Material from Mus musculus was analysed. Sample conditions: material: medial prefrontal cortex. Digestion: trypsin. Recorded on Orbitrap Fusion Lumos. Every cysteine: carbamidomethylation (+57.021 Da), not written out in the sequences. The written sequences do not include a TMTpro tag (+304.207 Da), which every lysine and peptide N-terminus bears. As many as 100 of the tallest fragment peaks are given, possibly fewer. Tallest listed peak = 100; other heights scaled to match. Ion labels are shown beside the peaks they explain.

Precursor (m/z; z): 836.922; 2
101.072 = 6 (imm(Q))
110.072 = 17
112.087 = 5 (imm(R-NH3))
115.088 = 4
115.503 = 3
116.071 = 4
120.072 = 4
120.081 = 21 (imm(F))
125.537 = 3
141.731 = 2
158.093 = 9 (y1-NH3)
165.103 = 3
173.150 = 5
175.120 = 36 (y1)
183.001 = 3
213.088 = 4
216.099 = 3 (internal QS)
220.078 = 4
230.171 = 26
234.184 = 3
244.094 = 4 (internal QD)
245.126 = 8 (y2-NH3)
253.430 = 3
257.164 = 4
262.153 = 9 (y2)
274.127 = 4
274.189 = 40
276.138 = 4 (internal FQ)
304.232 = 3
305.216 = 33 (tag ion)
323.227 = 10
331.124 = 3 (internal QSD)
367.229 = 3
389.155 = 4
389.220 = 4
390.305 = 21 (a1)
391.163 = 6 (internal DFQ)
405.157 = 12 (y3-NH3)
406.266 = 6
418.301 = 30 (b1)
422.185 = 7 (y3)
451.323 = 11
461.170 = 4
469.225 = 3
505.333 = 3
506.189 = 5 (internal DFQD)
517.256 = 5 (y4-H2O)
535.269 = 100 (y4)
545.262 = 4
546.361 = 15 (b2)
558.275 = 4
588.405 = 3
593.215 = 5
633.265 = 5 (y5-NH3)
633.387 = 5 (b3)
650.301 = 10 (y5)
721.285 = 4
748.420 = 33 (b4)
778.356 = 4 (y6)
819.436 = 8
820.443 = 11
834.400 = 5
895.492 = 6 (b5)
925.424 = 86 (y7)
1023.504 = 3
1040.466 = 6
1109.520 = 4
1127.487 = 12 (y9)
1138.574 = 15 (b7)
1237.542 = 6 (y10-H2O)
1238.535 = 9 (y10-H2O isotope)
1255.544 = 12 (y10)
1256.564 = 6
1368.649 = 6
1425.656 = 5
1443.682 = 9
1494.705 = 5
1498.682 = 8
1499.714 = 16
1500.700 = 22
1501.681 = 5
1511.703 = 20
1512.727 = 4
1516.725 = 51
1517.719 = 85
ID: LQSDFQDLCSR
Certainty: 99%
Modifications: only the fixed ones
Matched intensity: 53%
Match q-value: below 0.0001
Source protein: Nesprin-1 (Syne1, Q6ZWR6)
Position in protein: 3897-3907
Neutral mass: 1671.829 Da
Order taken from the database: none